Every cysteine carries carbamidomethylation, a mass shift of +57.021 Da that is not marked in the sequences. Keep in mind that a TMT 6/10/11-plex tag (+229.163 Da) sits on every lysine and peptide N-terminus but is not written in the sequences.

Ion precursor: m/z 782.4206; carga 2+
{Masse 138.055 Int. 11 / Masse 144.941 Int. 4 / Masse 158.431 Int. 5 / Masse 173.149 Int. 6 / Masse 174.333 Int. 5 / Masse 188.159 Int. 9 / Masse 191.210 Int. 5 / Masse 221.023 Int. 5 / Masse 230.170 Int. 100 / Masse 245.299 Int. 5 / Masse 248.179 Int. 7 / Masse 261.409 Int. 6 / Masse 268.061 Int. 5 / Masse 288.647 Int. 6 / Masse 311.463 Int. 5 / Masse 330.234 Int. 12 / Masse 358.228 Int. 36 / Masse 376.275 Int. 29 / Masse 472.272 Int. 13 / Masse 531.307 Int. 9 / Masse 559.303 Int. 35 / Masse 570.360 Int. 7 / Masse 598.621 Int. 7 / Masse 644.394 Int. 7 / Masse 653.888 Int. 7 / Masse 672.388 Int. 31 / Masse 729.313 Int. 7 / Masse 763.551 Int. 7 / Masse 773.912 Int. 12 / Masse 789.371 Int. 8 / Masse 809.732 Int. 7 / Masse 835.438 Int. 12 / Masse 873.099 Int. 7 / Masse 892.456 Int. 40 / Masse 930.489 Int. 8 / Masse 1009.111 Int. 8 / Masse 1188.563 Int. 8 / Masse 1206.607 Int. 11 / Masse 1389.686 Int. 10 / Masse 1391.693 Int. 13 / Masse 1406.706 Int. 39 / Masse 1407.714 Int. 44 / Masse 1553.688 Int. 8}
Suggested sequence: QNSLGSNEEK (prob. 0.99)
Modifications: only the fixed ones | Calculated mass: 1562.8306 Da | Mass error: -2.5 ppm | Explained intensity: 58% | Bonds covered: 7 of 9 | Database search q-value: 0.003 | Protein match: WW domain-binding protein 4 (WBP4, O75554) | Position in protein: 275-284 | Organism: Homo sapiens | Neutral mass: 1562.827 Da | Residues the ladder does not order: S6-N7
Marked peaks:
376.275 → y1+
835.438 → y5+
892.456 → y6+
1206.607 → y9+
358.228 → b1+
472.272 → b2+
559.303 → b3+
672.388 → b4+
930.489 → b7+
1188.563 → b9+
330.234 → a1+
531.307 → a3+
644.394 → a4+
773.912 → parent-NH3++
230.170 → cleaved tag

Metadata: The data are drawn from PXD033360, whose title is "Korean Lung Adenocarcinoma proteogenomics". Sample origin: Homo sapiens. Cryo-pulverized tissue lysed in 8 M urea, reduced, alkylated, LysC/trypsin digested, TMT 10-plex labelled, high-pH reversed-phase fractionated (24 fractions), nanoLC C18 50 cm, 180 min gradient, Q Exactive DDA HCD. Recorded for this sample: material: lung tissue; clinical group: never-smoker lung adenocarcinoma without EGFR or ALK alteration; extract: tryptic peptides, high-pH reversed-phase fraction, global proteome; fraction: 24. The digestion used trypsin. The peptide ions were fragmented by HCD; the mass spectrometer was Q Exactive.